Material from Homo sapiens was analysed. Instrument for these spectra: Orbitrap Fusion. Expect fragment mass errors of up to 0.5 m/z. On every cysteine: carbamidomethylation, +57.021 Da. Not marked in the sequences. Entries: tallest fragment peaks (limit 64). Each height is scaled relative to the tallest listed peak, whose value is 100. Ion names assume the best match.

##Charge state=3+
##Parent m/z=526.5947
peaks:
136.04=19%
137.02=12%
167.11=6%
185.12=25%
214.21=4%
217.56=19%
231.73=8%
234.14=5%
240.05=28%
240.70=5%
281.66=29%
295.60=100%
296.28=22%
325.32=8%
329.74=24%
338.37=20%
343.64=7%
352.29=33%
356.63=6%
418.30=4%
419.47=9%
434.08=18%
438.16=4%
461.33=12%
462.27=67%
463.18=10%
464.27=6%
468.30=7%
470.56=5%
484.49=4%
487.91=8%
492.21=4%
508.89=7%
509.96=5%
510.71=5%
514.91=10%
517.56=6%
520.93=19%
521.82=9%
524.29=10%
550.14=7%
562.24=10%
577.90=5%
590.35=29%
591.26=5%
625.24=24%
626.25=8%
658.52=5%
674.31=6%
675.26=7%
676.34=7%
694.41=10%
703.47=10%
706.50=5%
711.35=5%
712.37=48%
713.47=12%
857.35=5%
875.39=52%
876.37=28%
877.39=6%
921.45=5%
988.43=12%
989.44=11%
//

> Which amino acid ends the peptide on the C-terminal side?
Arginine (R).

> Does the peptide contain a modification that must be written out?
Yes. Modification list: a heavy SILAC label on R1 and a heavy SILAC label on R13.

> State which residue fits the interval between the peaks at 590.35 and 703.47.
The observed gap, 113.12, agrees with the residue mass of leucine or isoleucine (L/I), 113.08.

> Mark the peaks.
136.04,immonium Y
167.11,y1-H2O
185.12,y1
231.73,b4++
295.60,b5++
325.32,b3
352.29,b6++
356.63,y6++
434.08,b7++
438.16,y7++
462.27,b4
463.18,b4 isotope
468.30,b8-H2O++
520.93,parent-H2O+++
524.29,y4
562.24,b10-H2O++ or a5
590.35,b5
591.26,b5 isotope
625.24,y5
626.25,y5 isotope
703.47,b6
706.50,y12++
712.37,y6
713.47,y6 isotope
857.35,y7-H2O
875.39,y7
876.37,y7 isotope
988.43,y8

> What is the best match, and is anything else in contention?
R[+10.0083]GTHQLYSTSHDR[+10.0083] - 0.99

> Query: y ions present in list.
y1, y4, y5, y6, y7, y8 and y12.

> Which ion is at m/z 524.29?
m/z: 524.29 | Ion: y4 | Description: the last 4 residues (SHDR), charge 1+